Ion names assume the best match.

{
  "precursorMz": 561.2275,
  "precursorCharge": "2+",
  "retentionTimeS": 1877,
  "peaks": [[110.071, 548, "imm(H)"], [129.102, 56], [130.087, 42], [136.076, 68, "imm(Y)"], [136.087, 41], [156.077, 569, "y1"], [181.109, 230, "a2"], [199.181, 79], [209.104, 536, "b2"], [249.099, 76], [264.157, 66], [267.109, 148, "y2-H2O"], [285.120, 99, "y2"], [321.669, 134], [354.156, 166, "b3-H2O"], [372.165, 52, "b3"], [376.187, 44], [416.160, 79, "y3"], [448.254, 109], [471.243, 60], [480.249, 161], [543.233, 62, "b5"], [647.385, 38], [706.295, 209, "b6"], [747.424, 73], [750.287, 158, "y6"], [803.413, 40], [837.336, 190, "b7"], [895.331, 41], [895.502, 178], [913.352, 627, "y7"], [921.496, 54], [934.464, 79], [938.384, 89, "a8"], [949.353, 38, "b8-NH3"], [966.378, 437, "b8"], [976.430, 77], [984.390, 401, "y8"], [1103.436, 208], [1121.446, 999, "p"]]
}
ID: HAYGNYMEH, probability 0.99
PTMs: none
Calculated monoisotopic mass: 1120.4396 Da
Precursor mass error: +0.7 ppm
Matched intensity: 78%
Protein: ER degradation-enhancing alpha-mannosidase-like protein 3 (EDEM3, Q9BZQ6)
Taxon: Homo sapiens
Observed mass: 1120.440 Da
Residues the ladder does not order: G4-N5

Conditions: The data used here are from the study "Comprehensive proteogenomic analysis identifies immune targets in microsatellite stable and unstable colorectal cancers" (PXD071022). Sample: Homo sapiens. Sample conditions: material: primary tumor tissue (colon); clinical group: colorectal adenocarcinoma; extract: HLA class I peptides (W6/32 immunoprecipitation). Digestion: none; peptides measured without protease treatment. Instrument for these spectra: Orbitrap Ascend.